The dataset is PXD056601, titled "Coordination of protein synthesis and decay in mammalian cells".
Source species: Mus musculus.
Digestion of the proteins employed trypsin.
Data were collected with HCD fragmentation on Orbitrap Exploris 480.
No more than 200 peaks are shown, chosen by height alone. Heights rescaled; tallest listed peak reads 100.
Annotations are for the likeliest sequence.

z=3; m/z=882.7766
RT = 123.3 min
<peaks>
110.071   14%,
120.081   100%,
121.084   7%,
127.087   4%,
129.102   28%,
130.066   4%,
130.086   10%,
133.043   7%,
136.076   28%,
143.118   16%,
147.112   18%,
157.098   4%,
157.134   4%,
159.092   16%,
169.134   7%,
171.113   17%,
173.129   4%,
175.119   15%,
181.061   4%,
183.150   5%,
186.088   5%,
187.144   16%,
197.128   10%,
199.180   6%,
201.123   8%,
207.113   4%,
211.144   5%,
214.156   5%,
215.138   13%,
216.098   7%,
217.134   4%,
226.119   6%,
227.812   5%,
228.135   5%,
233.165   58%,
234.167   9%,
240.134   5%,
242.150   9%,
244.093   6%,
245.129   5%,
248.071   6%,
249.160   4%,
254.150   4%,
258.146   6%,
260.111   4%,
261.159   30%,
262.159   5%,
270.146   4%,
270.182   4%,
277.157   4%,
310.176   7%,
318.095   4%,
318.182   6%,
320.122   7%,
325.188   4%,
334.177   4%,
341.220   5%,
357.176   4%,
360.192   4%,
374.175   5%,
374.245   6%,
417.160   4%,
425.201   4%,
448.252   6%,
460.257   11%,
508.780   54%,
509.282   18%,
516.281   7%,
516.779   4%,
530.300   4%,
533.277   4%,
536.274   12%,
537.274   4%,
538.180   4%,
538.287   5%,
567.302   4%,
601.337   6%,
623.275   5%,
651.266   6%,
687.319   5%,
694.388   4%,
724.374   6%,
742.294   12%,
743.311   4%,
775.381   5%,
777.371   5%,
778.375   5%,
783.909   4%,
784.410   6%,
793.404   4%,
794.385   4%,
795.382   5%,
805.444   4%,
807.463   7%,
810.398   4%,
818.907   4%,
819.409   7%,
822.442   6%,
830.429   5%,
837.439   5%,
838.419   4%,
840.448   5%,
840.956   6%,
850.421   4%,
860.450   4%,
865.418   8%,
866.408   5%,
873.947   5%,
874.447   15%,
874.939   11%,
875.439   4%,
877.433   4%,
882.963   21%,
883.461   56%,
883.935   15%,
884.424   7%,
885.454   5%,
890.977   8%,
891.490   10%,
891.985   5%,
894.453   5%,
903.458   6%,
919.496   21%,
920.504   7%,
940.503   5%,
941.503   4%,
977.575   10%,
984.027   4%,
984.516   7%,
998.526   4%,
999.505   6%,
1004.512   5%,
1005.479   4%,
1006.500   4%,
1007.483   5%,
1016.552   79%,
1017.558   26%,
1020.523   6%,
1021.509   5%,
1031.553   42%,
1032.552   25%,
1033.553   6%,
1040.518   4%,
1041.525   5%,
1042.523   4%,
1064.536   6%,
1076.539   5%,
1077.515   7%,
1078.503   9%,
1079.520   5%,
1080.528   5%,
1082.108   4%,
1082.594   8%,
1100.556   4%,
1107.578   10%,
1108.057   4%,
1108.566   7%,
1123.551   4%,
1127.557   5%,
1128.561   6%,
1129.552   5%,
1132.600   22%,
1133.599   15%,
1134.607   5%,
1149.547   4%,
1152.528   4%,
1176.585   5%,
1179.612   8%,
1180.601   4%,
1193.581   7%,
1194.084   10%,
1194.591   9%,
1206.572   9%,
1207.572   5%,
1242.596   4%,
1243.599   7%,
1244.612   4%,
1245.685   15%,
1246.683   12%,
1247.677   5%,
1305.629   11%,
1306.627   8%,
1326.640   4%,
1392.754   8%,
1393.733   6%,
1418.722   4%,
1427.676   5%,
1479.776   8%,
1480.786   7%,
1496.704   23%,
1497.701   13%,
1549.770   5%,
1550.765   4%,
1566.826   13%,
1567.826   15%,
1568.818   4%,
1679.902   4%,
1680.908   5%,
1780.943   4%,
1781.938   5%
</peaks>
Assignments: y1 +K = 147.11, y4 +PYE = 536.27, y6 +RL = 805.44, y8 +PE = 1031.55, y8(2+) = 516.28, y9 +T = 1132.60, y10 +L = 1245.69, y11 +F = 1392.75, y12 +S = 1479.78, y13 +S = 1566.83, y13(2+) = 783.91, y14 +L = 1679.90, y14(2+) = 840.45, y15 +T = 1780.94, y15(2+) = 890.98, y16(2+) +V = 940.50, y17(2+) +S = 984.03, y19(2+) +SC[+57.0215] = 1107.58, y21(2+) +GD = 1193.58, b2 +LF = 261.16, b3 +G = 318.18, b18(2+) = 999.51, y1-18 = 129.10, y1-17 = 130.09, y2-18 = 258.15, y13-17 = 1549.77, b11-18 = 1149.55, b14-18 = 1496.70, a2 = 233.17, FGD internal = 320.12, Imm-F = 120.08, Imm-C(cam) = 133.04, Imm-Y = 136.08, Imm-F iso1 = 121.08, a2 iso1 = 234.17, y8(2+) iso1 = 516.78, y4 iso1 = 537.27, y13(2+) iso1 = 784.41, y14(2+) iso1 = 840.96, y8 iso1 = 1032.55, y8 iso2 = 1033.55, y9 iso1 = 1133.60, y9 iso2 = 1134.61, y21(2+) iso1 = 1194.08, y21(2+) iso2 = 1194.59, y10 iso1 = 1246.68, y10 iso2 = 1247.68, y12 iso1 = 1480.79, b14-18 iso1 = 1497.70, y13-17 iso1 = 1550.77, y13 iso1 = 1567.83, y13 iso2 = 1568.82, y14 iso1 = 1680.91, y15 iso1 = 1781.94
Best hit: LFGDSC[+57.0215]SVTLSSFLTPERLPYEK
Reliability: near certain
Mods: carbamidomethylation on C6
Molecular formula: C119H184N28O38S
Calculated monoisotopic mass: 2645.3047 Da
Precursor error: +1.2 ppm
Bonds covered: 17 of 22
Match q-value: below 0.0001
Organism: Mus musculus
Measured neutral mass: 2645.308 Da
Order not fixed by the main ion series: L1-F2, S5-C6, P16-E17, P20-E22